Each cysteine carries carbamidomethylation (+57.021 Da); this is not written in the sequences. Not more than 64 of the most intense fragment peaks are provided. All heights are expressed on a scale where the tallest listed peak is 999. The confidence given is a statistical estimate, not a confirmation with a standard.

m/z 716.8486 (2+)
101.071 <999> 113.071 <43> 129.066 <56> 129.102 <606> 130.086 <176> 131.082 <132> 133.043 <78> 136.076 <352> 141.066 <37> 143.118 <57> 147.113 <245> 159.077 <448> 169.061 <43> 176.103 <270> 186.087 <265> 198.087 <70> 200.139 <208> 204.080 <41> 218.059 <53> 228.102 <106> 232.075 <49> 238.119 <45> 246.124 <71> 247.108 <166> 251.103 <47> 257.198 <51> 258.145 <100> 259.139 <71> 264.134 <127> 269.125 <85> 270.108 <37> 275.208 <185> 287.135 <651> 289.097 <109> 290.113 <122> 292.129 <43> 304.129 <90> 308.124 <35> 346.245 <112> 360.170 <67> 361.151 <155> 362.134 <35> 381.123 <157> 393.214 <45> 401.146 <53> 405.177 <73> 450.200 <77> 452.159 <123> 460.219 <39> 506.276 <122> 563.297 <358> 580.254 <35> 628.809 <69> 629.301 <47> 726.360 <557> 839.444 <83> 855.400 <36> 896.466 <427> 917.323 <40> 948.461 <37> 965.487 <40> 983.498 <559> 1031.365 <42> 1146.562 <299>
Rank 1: TGQYSGIYGCAKK
Confidence: 0.99
Competing matches: -
Mods: only the fixed ones; Matched intensity: 84%; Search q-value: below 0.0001; Source protein: Mitochondrial adenyl nucleotide antiporter SLC25A24 (Slc25a24, Q8BMD8); Position in protein: 319-331; Precursor neutral mass: 1431.683 Da; Residues the ladder does not order: T1-G2
Annotated peaks: 101.071 = imm Q | 129.102 = y1-18 | 130.086 = y1-17 | 131.082 = a2 | 133.043 = imm C(cam) | 136.076 = imm Y | 141.066 = b2-18 | 147.113 = y1 | 159.077 = b2 | 186.087 = internal-GQ | 200.139 = internal-AK | 204.080 = internal-CA-28 | 218.059 = internal-GC | 232.075 = internal-CA | 251.103 = internal-YS | 257.198 = y2-18 | 258.145 = internal-SGI | 259.139 = a3 | 264.134 = internal-QY-28 | 269.125 = b3-18 | 270.108 = b3-17 | 275.208 = y2 | 287.135 = b3 | 289.097 = internal-GCA | 290.113 = internal-YSG-18 | 292.129 = internal-QY | 308.124 = internal-YSG | 346.245 = y3 | 360.170 = internal-CAK | 381.123 = internal-YGC | 450.200 = b4 | 452.159 = internal-YGCA | 506.276 = y4 | 563.297 = y5 | 628.809 = y11-18^2 | 629.301 = y11-17^2 | 726.360 = y6 | 839.444 = y7 | 896.466 = y8 | 965.487 = y9-18 | 983.498 = y9 | 1146.562 = y10

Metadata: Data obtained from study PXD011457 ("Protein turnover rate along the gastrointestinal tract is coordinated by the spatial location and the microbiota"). Origin (species): Mus musculus. The study measures protein turnover and expression of intestinal epithelial cell proteins in mice by in vivo stable isotope labelling over time. Five intestinal segments are compared, and germ-free mice are compared with conventionally raised mice. Sample conditions: fraction: SAX fraction pH 11. The proteins underwent trypsin digestion. Fragment ions were generated by HCD.